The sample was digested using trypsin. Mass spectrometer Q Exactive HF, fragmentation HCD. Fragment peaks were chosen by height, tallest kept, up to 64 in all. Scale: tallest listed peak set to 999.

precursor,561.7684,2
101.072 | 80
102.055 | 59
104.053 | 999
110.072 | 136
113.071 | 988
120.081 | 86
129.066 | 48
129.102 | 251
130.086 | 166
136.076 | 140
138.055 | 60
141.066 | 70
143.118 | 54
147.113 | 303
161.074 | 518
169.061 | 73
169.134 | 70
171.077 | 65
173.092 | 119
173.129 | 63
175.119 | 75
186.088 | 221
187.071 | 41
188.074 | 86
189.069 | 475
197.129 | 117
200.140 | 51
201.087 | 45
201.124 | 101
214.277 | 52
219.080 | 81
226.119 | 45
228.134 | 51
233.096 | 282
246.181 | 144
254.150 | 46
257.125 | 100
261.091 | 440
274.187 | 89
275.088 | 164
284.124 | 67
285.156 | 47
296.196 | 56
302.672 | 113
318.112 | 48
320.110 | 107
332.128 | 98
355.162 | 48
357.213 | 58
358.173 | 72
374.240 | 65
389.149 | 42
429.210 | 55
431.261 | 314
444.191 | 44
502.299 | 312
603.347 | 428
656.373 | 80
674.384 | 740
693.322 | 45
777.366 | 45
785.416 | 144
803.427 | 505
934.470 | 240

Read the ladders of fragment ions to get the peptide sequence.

Precursor: m/z 561.7684; charge: 2+; neutral mass: 1121.522 Da.

We read the y series from the C-terminus, starting from water plus a proton (19.018):
y1 147.113: +128.095 = K
y2 246.181: +99.068 = V
y3 374.240: +128.059 = Q
y4 431.261: +57.021 = G
y5 502.299: +71.038 = A
y6 603.347: +101.048 = T
y7 674.384: +71.037 = A
y8 803.427: +129.043 = E
y9 934.470: +131.043 = M
Between the last y ion and the whole peptide (MH+): 188.06 = a gap (could be G + M, in either order)

Reading the b ions from the N-terminus, with a proton (1.007) as the start:
b2 189.069: +188.062 = a gap (could be G + M, or S + T, in either order)
b3 320.110: +131.041 = M

Putting the steps together: <188.062>MEATAGQVK. This is not a full sequence.

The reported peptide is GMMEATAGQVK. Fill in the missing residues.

188.062 Da is GM, whose residues add up to 188.062.
The whole peptide comes to 1121.521 Da, against 1121.522 measured.

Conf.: very high
Marked peaks: 101.072 Q immonium, 102.055 E immonium, 104.053 M immonium, 129.066 AG internal, 129.102 y1-H2O, 130.086 y1-NH3, 147.113 y1, 161.074 a2, 173.092 AT internal, 186.088 GQ internal, 189.069 b2, 200.140 QV-CO internal, 201.087 EA internal, 228.134 QV internal, 233.096 ME-CO internal, 246.181 y2, 257.125 AGQ internal, 261.091 ME internal, 285.156 GQV internal, 320.110 b3, 332.128 MEA internal, 357.213 y3-NH3, 358.173 TAGQ internal, 374.240 y3, 431.261 y4, 502.299 y5, 603.347 y6, 656.373 y7-H2O, 674.384 y7, 785.416 y8-H2O, 803.427 y8, 934.470 y9